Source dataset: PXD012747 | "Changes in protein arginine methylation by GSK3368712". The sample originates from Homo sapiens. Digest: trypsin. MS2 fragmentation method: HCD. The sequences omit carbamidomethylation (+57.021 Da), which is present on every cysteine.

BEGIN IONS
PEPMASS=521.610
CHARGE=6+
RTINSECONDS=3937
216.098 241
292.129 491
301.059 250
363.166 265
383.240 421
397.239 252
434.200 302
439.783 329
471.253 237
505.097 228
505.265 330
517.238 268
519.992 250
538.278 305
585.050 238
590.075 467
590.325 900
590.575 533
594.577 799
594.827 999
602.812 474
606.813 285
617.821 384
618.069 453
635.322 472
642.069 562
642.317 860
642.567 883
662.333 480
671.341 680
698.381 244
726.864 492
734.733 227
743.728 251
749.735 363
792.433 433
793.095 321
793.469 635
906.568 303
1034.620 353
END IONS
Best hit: SGFAATSQPGPR(+28.03)LPFIQHSQNPR(+28.03)FYHK (prob. 0.30)
Neutral mass: 3123.616 Da
Fragment ions:
- 602.812: y_9++
- 671.341: y_10++
- 792.433: y_19+++
- 292.129: b_3+
- 363.166: b_4+
- 434.200: b_5+
- 698.381: b_14++
- 662.333: y_10-H2O++
- 726.864: y_11-NH3++
- 517.238: b_6-H2O+